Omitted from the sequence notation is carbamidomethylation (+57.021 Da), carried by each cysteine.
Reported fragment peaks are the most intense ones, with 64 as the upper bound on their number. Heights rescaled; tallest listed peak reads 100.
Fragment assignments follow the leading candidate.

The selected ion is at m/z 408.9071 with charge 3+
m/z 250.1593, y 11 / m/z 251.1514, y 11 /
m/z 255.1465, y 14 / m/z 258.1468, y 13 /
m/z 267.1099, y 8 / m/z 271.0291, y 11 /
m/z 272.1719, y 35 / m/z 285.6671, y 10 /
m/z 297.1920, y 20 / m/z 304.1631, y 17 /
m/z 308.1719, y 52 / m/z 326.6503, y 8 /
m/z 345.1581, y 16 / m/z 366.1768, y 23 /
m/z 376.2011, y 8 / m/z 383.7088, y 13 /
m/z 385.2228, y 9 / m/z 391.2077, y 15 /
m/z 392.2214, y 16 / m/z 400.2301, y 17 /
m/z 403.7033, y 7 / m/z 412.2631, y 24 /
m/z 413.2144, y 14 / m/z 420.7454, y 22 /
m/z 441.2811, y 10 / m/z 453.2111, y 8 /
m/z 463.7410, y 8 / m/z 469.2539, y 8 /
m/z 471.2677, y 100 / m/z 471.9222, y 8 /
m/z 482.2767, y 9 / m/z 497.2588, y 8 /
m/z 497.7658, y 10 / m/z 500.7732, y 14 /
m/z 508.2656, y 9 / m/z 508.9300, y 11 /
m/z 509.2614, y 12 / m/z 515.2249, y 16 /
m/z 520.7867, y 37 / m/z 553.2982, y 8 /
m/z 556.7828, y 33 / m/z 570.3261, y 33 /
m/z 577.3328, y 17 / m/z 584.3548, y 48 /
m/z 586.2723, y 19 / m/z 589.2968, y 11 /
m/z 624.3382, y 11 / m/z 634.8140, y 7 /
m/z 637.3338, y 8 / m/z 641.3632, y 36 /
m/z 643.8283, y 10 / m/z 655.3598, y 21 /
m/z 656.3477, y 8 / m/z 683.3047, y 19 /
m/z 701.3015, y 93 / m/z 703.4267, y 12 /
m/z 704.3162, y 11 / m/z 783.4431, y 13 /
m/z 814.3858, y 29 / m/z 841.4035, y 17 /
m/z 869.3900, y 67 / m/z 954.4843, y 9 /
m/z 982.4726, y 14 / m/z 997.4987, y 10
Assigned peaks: [(272.1719, "y2 +PR"), (400.2301, "y3 +Q"), (471.2677, "y4 +A"), (584.3548, "y5 +I"), (441.2811, "b4"), (570.3261, "b5 +E"), (285.6671, "b5(2+)"), (641.3632, "b6 +A"), (255.1465, "y2-NH3"), (553.2982, "b5-NH3"), (624.3382, "b6-NH3")]
Proposed sequence: KAIQEAIAQPR
Probability: 99%
Elemental formula: C53H93N17O16
Intensity explained: 26%
Backbone bonds with an ion: 6 of 10
Protein's organism: Myxococcus xanthus
Neutral mass: 1223.699 Da
Order not shown by the fragments: K1-Q4, P10-R11

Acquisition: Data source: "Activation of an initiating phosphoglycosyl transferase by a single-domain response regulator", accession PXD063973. The sample originates from Myxococcus xanthus DK 1622. Experimental condition: strain: DK1622 background; material: cells. Enzymatic digestion was performed using trypsin. The spectra come from Orbitrap Exploris 480, and fragmentation was by HCD.